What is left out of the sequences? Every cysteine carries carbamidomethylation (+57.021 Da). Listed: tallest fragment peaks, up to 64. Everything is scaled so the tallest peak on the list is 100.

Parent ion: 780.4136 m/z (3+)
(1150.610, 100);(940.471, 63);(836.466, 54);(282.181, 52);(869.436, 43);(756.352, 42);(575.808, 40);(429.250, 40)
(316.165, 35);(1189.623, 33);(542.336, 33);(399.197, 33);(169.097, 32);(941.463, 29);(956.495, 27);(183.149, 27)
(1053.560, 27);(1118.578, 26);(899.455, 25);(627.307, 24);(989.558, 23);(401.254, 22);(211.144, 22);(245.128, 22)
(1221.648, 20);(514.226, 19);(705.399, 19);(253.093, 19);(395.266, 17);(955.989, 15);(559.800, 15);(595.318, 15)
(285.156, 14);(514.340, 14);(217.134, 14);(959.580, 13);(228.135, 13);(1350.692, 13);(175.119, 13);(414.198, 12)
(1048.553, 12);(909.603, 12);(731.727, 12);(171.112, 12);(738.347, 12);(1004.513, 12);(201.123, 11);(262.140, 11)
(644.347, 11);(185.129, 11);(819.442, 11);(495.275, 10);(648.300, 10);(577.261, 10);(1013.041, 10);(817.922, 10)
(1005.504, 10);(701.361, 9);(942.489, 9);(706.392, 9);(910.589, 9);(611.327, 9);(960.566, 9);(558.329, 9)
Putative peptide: FPAIIYGGK[Acetyl]EAPLAIELDHDK
Posterior probability: 0.70
Alternatives: PFAIIYGGK[Acetyl]EAPLAIELDHDK - 0.10
Neutral mass: 2338.219 Da
What each peak is for the first candidate: int(PA) (169.10) | int(PL-CO) (183.15) | int(AI) (185.13) | int(PL) (211.14) | a2+ (217.13) | int(GK[Acetyl]) (228.14) | b2+ (245.13) | int(DH) (253.09) | y2+ (262.14) | int(PAI) (282.18) | int(GGK[Acetyl]) (285.16) | b3+ (316.17) | int(PAII) (395.27) | y3+ (399.20) | a4+ (401.25) | int(GGK[Acetyl]E) (414.20) | b4+ (429.25) | b9++ (495.28) | y4+ (514.23) | a5+ (514.34) | b5+ (542.34) | int(PAIIY) (558.33) | b10++ (559.80) | y10++ (575.81) | b11++ (595.32) | y11++ (611.33) | y5+ (627.31) | b6+ (705.40) | y6-H2O+ (738.35) | y6+ (756.35) | y15++ (817.92) | b8+ (819.44) | y7+ (869.44) | y16++ (899.46) | y8+ (940.47) | y17++ (955.99) | y17++ M+1 (956.50) | y9+ (1053.56) | b10+ (1118.58) | y10+ (1150.61) | b11+ (1189.62) | y11+ (1221.65) | y12+ (1350.69)

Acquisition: Sample details: method: data-dependent acquisition. The digesting enzyme was trypsin. Fragmentation | HCD.